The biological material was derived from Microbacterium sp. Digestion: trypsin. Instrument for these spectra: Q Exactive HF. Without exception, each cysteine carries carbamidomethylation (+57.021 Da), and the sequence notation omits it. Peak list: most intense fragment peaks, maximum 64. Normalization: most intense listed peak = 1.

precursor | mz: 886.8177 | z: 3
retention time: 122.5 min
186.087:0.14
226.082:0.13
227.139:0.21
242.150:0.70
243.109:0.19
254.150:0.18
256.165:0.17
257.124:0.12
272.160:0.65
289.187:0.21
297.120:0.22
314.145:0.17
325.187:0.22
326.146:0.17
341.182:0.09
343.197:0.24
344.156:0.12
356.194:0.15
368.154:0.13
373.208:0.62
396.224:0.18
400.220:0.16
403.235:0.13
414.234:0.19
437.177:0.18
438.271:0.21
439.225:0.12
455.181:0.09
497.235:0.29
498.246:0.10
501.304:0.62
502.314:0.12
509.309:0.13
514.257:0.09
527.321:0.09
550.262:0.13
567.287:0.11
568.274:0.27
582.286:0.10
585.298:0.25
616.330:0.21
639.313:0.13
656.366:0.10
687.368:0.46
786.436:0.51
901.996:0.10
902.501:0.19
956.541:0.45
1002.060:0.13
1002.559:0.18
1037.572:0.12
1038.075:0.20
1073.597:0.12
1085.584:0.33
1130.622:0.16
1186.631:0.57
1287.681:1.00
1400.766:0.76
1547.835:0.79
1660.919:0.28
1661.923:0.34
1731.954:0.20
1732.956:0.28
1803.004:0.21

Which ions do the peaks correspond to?
186.087: internal NA | 242.150: y4-18^2+ | 243.109: internal QN | 254.150: b3-18 | 256.165: internal IAA | 257.124: internal NAA | 272.160: b3 | 314.145: internal QNA | 341.182: internal DKP | 343.197: internal AASI | 344.156: internal NAAS | 356.194: internal LQN | 373.208: y3 | 400.220: b4 | 403.235: internal AALF | 414.234: internal VADK | 497.235: b5-17 | 501.304: y4 | 514.257: b5 | 567.287: b6-18 | 568.274: b6-17 | 585.298: b6 | 616.330: y5 | 639.313: b7-17 | 687.368: y6 | 786.436: y7 | 901.996: y17^2+ | 902.501: y17^2+ isotope | 956.541: y9 | 1002.060: y19^2+ | 1002.559: y19^2+ isotope | 1037.572: y20^2+ | 1038.075: y20^2+ isotope | 1085.584: y10 | 1186.631: y11 | 1287.681: y12 | 1400.766: y13 | 1547.835: y14 | 1660.919: y15 | 1661.923: y15 isotope | 1731.954: y16 | 1732.956: y16 isotope | 1803.004: y17

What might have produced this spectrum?
SALQNAASIAALFLTTEAVVADKPEK (prob. 0.99)